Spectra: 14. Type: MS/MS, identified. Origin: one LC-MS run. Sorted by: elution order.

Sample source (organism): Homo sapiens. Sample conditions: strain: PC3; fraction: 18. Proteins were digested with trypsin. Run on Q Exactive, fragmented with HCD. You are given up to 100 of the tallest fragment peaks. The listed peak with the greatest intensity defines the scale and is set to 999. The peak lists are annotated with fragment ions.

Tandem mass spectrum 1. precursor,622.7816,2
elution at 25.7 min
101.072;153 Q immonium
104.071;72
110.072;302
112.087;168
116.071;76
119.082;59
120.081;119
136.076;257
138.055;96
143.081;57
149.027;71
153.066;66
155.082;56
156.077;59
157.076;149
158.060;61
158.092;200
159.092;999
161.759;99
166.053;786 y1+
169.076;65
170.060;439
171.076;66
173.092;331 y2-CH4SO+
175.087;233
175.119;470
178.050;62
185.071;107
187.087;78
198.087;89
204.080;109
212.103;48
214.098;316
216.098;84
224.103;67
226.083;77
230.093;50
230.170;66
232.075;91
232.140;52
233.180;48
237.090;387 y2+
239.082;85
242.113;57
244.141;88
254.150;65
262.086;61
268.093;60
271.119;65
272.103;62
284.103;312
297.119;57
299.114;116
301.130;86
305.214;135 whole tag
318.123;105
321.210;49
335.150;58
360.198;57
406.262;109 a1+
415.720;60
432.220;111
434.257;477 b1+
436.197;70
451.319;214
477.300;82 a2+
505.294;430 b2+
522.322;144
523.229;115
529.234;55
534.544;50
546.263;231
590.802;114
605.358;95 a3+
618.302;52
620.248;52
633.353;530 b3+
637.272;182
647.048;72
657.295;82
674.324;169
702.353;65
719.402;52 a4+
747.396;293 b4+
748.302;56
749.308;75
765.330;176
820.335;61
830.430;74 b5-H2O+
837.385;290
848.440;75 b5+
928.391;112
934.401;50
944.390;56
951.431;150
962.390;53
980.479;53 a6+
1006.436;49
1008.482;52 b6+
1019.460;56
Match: [TMTpro]-EAQNTC[Carbamidomethyl]AM[Oxidation] - 99%

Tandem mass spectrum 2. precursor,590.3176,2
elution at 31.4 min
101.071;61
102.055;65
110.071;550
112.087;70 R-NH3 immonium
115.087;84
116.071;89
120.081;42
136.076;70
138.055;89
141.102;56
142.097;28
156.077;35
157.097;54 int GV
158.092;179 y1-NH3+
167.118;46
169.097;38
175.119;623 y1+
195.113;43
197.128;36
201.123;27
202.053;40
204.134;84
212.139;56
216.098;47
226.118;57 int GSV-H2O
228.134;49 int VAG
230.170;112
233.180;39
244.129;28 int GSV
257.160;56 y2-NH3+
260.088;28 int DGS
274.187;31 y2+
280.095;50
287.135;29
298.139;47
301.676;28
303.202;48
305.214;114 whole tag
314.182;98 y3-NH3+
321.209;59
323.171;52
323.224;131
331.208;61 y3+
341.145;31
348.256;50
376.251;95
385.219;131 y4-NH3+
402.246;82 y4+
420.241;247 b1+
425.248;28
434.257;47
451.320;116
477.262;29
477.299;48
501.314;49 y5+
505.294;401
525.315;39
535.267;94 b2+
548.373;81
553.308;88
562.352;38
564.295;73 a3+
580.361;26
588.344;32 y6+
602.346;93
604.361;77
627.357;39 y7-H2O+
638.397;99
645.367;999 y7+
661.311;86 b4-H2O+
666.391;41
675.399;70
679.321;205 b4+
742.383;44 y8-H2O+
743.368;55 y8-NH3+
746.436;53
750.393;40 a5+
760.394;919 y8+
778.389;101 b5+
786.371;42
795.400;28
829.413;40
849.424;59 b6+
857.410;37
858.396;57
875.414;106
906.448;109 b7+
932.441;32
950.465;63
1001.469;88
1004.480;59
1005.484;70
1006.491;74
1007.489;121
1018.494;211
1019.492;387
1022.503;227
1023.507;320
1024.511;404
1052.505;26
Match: [TMTpro]-N[Deamidated]DGSVAGVR - 99%

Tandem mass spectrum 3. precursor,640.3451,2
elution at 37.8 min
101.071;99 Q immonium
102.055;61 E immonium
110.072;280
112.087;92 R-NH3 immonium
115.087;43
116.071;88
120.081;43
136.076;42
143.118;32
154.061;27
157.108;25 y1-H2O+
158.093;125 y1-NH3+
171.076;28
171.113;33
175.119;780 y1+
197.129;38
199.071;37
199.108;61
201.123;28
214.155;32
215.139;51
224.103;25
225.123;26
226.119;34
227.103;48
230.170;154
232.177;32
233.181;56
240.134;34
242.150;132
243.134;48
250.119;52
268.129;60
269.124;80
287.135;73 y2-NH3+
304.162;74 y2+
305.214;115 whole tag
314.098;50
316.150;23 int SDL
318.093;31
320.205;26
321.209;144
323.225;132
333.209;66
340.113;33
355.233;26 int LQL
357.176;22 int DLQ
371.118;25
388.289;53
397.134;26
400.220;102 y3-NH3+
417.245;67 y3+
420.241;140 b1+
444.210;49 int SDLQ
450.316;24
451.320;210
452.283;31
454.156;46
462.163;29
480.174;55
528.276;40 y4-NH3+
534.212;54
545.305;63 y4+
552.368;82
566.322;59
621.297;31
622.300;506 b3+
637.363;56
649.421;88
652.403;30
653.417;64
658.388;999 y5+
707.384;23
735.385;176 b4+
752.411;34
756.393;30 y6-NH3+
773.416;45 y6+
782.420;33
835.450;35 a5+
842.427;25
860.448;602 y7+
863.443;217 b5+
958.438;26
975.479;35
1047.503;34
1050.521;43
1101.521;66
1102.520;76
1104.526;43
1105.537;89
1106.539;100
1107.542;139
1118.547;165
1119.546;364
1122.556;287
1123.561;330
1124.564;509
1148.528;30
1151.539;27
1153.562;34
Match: [TMTpro]-DSDLQLER - 99%

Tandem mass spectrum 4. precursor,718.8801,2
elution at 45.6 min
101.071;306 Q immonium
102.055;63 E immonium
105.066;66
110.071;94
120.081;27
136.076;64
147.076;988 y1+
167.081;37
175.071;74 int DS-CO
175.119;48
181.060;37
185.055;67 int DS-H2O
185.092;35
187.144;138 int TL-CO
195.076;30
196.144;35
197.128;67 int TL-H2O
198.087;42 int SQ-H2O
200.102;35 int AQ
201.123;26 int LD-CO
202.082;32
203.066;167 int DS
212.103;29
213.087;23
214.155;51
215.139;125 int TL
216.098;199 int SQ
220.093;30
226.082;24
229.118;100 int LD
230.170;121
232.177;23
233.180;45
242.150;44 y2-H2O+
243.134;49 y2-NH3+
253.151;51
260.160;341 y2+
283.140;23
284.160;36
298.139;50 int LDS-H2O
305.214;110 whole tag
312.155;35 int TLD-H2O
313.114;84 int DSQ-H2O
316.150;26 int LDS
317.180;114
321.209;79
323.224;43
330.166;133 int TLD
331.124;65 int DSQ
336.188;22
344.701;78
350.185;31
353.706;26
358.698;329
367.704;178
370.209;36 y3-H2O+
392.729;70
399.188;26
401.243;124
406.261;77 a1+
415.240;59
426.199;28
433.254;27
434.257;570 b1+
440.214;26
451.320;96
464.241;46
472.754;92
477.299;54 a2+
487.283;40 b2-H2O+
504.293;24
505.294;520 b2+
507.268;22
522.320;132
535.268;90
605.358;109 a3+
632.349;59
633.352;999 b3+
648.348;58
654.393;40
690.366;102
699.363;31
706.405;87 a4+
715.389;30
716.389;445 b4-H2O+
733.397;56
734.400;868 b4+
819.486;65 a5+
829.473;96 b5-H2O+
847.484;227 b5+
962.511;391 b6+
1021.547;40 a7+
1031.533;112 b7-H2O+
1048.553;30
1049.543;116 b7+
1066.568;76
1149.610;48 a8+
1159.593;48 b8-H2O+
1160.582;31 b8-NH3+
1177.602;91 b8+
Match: [TMTpro]-EAQTLDSQIQ - 99%

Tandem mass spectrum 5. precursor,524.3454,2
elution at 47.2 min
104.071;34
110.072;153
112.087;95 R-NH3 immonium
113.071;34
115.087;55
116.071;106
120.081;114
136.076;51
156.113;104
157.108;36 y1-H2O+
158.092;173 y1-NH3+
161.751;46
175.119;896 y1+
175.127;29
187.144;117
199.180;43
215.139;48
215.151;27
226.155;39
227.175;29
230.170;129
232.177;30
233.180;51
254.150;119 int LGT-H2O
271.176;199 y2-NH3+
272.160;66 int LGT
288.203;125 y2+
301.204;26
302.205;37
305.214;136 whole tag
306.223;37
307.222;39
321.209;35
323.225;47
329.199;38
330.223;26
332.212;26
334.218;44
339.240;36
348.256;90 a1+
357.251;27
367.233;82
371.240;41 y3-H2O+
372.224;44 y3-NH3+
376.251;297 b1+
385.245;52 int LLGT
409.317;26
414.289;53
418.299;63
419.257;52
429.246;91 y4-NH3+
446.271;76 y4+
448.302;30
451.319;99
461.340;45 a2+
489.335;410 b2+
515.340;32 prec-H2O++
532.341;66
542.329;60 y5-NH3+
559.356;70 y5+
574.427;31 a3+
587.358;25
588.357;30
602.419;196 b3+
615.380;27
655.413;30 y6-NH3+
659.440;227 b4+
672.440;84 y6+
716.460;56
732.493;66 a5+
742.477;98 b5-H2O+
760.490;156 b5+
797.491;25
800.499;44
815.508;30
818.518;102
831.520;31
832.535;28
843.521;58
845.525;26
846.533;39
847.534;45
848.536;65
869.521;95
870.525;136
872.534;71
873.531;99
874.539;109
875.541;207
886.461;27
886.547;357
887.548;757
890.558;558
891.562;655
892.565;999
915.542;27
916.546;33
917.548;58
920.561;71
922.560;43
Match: [TMTpro]-ALLGTIR - 98%

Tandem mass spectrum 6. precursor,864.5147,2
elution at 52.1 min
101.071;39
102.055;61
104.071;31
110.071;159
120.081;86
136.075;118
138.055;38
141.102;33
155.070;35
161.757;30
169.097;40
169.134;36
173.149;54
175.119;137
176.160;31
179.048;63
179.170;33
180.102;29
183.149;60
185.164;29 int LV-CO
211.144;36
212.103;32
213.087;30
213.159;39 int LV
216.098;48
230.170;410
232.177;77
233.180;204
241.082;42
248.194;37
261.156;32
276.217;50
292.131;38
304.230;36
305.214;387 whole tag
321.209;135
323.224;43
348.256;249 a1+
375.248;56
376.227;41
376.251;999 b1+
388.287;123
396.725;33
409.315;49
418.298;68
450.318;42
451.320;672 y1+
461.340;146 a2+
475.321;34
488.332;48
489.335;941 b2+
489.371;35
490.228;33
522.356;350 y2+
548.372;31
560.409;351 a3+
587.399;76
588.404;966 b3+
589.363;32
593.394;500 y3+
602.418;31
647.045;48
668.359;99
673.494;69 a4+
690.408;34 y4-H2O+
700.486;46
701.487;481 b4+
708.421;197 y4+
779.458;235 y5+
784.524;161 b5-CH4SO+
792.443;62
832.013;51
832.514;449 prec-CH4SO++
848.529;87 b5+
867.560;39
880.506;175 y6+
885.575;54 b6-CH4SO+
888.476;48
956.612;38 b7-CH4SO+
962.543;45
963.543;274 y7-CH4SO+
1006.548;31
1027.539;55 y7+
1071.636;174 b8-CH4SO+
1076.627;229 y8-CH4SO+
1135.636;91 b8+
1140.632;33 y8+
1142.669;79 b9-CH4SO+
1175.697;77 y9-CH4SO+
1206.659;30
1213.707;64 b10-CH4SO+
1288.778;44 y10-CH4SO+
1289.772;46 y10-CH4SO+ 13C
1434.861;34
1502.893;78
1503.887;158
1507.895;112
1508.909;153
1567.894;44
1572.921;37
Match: [TMTpro]-ALVLM[Oxidation]TADAAK[TMTpro] - 99%

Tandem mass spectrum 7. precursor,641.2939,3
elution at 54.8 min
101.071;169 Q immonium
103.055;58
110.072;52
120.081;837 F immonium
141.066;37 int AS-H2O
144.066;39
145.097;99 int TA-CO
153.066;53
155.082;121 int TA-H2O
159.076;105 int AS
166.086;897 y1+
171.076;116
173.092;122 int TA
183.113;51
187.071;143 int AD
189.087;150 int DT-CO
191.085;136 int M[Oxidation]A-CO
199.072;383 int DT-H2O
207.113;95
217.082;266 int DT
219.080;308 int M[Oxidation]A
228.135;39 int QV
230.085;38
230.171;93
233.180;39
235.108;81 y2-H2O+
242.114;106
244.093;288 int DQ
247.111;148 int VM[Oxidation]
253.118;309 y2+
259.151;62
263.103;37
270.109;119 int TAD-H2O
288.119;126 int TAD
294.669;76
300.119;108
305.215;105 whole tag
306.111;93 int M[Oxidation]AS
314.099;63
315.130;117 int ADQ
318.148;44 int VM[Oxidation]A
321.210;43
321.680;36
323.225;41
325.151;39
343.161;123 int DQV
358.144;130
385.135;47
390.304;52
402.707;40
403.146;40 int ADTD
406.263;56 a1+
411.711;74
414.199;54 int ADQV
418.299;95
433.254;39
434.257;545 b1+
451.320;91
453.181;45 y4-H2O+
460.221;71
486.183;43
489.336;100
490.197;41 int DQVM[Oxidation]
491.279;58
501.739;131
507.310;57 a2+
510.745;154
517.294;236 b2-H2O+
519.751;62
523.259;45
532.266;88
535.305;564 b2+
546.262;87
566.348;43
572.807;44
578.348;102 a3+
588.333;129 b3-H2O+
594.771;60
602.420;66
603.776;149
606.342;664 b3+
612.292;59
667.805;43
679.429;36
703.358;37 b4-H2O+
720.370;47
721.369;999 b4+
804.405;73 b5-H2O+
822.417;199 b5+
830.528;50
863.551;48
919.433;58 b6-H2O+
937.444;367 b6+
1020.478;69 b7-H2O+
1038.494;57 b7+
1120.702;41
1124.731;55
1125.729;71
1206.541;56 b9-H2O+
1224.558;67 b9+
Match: [TMTpro]-ETADTDTADQVM[Oxidation]ASF - 99%

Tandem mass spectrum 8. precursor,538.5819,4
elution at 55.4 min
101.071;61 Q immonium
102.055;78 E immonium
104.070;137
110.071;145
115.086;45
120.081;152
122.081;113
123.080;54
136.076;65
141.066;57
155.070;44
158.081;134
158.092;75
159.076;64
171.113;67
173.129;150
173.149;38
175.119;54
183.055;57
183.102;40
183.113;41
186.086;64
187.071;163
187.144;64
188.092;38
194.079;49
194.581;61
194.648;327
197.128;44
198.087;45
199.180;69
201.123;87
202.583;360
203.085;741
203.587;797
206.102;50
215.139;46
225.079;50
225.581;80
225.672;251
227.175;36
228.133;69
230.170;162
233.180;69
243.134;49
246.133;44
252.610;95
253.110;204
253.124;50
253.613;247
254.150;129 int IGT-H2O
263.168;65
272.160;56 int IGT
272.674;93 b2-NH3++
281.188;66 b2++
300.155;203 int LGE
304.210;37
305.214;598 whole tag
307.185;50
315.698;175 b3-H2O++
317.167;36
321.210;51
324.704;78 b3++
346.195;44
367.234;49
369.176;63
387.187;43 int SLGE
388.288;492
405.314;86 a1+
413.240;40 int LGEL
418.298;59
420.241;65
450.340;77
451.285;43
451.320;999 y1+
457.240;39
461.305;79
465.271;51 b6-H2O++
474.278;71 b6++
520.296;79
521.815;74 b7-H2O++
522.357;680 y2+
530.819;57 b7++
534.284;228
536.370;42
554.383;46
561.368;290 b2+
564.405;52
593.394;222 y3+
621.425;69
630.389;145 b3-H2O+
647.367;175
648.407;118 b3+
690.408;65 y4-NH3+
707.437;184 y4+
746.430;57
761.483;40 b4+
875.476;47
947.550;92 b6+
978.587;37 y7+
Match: K[TMTpro]QSLGELIGTLNAAK[TMTpro] - 90%

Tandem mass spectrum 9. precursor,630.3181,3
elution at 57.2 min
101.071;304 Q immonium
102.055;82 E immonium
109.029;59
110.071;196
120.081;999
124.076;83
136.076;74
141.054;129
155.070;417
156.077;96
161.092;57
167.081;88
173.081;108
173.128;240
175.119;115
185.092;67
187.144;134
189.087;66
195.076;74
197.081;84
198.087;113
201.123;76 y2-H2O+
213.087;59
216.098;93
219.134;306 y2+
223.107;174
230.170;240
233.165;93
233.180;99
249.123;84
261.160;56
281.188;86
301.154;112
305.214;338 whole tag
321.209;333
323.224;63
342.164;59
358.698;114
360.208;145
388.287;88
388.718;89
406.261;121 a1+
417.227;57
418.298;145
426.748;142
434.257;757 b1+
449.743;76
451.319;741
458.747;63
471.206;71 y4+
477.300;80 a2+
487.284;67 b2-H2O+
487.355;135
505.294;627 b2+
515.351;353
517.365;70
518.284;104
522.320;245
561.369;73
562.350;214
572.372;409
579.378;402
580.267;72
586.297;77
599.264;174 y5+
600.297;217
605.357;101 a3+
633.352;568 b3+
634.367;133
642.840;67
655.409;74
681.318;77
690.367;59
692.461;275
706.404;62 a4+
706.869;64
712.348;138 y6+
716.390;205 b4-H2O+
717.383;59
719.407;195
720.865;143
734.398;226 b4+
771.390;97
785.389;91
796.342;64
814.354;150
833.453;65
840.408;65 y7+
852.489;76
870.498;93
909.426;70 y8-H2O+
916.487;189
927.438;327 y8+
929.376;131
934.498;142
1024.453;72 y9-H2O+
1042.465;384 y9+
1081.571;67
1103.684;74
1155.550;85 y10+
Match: [TMTpro]-EAQTLDSQIQETSI with a sodium ion in place of a proton (+21.982 Da); the site is not settled - 90%

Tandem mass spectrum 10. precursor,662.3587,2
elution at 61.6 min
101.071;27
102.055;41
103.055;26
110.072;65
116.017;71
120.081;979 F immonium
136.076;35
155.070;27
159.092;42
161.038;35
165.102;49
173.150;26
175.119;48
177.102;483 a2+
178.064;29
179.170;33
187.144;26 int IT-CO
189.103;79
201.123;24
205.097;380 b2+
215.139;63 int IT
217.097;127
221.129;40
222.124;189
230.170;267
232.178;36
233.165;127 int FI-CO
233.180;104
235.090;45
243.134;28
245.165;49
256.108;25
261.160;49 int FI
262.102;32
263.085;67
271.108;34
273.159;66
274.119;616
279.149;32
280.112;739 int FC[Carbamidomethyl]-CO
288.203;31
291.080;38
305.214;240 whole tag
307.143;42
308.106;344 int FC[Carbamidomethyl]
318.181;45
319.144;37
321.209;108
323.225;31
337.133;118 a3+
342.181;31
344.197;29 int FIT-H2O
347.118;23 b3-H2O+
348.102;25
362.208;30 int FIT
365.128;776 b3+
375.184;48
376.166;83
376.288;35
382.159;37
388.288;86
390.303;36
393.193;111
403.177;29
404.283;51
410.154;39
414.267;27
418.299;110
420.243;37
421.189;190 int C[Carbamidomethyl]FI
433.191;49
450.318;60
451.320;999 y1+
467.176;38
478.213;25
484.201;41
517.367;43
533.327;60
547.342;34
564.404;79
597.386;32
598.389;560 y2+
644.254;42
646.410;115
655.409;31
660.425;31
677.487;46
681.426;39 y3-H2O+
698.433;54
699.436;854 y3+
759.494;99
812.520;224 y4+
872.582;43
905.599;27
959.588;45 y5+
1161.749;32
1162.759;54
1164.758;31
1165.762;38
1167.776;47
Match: GFC[Carbamidomethyl]FITFK[TMTpro] - 99%

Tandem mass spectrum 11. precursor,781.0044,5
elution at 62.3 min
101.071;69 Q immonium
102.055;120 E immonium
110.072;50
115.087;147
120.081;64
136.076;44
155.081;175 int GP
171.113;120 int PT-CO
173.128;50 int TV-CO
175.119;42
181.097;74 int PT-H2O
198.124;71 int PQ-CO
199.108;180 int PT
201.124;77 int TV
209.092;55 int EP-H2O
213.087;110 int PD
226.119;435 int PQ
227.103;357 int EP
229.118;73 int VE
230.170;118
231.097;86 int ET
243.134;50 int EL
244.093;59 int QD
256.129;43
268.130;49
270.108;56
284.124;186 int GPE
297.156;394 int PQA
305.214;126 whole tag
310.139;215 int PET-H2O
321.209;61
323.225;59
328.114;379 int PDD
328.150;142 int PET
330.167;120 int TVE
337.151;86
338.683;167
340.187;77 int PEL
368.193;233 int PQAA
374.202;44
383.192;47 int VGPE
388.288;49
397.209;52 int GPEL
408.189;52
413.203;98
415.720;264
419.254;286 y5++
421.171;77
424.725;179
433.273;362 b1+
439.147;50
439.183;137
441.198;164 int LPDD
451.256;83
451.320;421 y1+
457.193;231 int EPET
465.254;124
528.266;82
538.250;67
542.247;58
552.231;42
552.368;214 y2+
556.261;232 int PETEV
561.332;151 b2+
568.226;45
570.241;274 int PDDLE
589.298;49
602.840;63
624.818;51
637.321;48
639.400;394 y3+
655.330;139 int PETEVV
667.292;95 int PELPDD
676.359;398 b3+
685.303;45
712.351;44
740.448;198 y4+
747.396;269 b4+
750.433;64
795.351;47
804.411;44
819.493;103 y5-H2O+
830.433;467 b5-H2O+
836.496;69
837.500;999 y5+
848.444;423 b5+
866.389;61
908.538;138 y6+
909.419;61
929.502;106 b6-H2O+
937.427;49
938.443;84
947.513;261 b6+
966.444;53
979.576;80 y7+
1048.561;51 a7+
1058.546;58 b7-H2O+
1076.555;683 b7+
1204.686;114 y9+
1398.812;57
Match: [TMTpro]-QQDATVEPETEVVGPELPDDLEPQAAPTSTK[TMTpro] picked at isotope +1 - 99%

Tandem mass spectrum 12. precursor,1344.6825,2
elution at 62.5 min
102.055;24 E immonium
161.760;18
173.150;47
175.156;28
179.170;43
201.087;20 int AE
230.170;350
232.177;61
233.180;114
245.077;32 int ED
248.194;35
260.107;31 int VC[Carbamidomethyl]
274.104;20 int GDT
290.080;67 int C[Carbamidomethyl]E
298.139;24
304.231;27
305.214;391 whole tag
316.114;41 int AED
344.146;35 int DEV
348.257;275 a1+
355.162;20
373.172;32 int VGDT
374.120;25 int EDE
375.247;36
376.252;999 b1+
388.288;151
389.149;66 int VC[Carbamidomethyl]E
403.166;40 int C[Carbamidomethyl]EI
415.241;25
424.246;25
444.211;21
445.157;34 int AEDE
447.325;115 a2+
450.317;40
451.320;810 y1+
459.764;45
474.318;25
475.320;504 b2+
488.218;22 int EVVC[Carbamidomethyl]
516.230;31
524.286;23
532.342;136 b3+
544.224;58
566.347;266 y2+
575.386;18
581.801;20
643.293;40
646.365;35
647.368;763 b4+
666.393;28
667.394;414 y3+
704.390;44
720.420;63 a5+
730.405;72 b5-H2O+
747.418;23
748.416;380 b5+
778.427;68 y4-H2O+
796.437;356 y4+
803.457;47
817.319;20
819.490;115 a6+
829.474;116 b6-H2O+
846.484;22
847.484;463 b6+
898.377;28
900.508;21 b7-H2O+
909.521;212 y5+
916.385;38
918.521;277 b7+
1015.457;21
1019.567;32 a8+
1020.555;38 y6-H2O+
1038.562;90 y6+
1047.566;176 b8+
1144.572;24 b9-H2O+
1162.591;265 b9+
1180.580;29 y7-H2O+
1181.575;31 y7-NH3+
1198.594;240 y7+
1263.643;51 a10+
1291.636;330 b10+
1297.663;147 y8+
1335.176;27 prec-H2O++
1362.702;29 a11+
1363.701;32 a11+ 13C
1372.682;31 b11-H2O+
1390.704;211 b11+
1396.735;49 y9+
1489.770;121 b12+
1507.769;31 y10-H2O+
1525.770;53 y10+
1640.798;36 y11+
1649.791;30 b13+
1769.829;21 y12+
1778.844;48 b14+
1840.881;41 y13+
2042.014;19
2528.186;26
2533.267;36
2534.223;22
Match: [TMTpro]-AVGDTVAEDEVVC[Carbamidomethyl]EIETDK[TMTpro] picked at isotope +1 - 99%

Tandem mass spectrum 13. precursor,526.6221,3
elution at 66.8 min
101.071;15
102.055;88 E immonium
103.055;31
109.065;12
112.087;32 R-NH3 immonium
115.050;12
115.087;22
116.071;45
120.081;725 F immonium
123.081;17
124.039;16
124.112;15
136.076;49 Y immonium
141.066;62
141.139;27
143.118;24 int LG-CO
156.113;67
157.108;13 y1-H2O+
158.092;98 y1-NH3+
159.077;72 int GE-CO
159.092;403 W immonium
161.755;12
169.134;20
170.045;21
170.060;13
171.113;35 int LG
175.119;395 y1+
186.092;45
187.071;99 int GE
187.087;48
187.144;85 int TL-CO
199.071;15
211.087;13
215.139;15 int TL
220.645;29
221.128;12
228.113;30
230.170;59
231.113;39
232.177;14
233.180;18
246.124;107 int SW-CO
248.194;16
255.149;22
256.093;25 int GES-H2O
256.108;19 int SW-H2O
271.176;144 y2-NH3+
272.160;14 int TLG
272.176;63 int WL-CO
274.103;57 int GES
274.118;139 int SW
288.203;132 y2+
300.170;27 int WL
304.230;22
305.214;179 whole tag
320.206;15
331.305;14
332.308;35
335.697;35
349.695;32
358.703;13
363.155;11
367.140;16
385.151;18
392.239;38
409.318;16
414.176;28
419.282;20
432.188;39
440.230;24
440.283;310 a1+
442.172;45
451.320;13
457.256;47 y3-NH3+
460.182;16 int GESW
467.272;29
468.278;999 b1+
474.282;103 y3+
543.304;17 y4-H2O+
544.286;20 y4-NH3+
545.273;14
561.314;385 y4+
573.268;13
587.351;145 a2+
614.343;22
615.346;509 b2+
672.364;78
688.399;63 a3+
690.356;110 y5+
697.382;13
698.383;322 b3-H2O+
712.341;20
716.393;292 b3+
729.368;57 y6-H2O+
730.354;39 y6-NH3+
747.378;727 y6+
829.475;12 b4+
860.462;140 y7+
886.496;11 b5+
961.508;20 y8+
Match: [TMTpro]-YFTLGESWLR picked at isotope +2 - 99%

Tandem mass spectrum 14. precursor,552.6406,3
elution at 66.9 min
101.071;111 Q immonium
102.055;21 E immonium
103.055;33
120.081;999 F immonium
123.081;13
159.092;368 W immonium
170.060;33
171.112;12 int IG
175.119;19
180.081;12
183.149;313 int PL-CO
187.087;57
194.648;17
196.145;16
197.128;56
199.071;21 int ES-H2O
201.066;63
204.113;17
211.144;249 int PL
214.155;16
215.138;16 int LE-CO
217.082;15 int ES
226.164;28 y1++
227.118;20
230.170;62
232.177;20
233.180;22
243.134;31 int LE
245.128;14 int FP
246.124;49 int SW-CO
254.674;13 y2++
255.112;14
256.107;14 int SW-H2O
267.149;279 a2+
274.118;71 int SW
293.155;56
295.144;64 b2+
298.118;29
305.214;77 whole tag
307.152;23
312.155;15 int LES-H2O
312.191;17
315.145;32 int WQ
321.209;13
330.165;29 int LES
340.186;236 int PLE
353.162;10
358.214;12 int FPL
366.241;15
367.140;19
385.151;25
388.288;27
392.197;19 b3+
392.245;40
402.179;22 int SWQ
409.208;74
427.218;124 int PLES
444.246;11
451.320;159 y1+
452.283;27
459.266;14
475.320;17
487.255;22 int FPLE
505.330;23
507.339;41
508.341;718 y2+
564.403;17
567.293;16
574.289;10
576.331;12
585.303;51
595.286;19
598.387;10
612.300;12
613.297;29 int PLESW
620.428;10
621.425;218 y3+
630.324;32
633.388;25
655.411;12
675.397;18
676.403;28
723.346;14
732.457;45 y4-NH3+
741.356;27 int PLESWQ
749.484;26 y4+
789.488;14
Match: FFPLESWQIGK[TMTpro] - 99%